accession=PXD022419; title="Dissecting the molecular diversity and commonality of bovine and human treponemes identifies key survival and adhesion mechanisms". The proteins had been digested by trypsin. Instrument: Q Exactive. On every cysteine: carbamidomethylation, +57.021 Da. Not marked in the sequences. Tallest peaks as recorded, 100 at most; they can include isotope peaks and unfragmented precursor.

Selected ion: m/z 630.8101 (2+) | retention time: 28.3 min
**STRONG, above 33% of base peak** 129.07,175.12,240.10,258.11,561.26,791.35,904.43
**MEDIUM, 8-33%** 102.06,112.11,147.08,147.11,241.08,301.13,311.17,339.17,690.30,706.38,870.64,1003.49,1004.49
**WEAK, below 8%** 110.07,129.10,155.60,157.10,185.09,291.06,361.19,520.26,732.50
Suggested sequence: EQVITEAEADR - 99%
Modifications: none | Theoretical neutral mass: 1259.5994 Da | Intensity explained: 73% | Bond coverage: 7 of 10 | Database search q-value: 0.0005 | Precursor neutral mass: 1259.606 Da
Peak annotations: 175.12 = y_1+, 361.19 = y_3+, 561.26 = y_5+, 690.30 = y_6+, 791.35 = y_7+, 904.43 = y_8+, 1003.49 = y_9+, 258.11 = b_2+, 240.10 = b_2-H2O+, 241.08 = b_2-NH3+, 339.17 = b_3-H2O+, 102.06 = a_1+